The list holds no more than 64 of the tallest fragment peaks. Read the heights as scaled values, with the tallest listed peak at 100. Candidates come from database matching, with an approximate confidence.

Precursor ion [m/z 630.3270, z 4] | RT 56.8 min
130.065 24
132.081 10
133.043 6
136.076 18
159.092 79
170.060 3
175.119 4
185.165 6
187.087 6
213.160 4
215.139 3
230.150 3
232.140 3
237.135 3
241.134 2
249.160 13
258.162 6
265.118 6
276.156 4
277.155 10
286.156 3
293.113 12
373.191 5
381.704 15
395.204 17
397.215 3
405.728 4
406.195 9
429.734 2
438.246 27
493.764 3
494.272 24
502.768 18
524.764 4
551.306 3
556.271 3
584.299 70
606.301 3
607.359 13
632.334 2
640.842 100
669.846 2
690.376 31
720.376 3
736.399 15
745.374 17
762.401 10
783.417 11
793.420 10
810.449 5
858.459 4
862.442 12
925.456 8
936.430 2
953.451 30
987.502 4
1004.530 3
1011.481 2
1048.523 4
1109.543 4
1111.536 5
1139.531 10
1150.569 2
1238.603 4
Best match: (+57.02)-SLHVLEGC(+57.02)WVLYELPNYRGR (likely, 65%); alternatively SLH(+57.02)VLEGC(+57.02)WVLYELPNYRGR (unlikely, 10%)
The doubt is over which residue is modified.
Precursor neutral mass: 2517.279 Da
Matched peaks (best match): 640.842 y10++, 159.092 imm. W, 584.299 y9++, 690.376 y11++, 953.451 b8+, 438.246 y7++, 494.272 b4+, 136.076 imm. Y, 502.768 y8++, 745.374 y6-NH3+, 395.204 b3+, 381.704 y6++, 736.399 b6+, 249.160 internal LY-CO, 607.359 b5+, 293.113 internal YE, 783.417 y12++, 793.420 b7+, 762.401 y6+, 1139.531 b9+, 277.155 internal LY, 406.195 internal LYE, 925.456 a8+, 185.165 internal VL-CO, 265.118 internal YE-CO, 133.043 imm. C(cam), 258.162 internal WV-CO, 373.191 y6-NH3++, 1111.536 a9+, 1238.603 b10+, 175.119 y1+, 213.160 internal VL, 858.459 y7-NH3+, 987.502 y8-NH3+, 276.156 y4++, 232.140 y2+, 493.764 y8-H2O++, 286.156 internal WV, 1004.530 y8+, 551.306 y4+, 230.150 a2+, 397.215 b7++, 237.135 internal HV, 632.334 y10-NH3++, 429.734 y7-NH3++, 1150.569 y9-NH3+

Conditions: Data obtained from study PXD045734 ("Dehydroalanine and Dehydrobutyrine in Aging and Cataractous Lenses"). Sampled organism(s): Homo sapiens. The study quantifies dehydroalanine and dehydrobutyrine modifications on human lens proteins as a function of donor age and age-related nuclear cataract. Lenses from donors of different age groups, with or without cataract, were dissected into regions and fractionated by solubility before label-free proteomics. Experimental condition: material: lens fiber cells; extract: urea-insoluble fraction; lens region: inner nucleus. The digest was prepared with trypsin. Instrument: Q Exactive; fragmentation: HCD.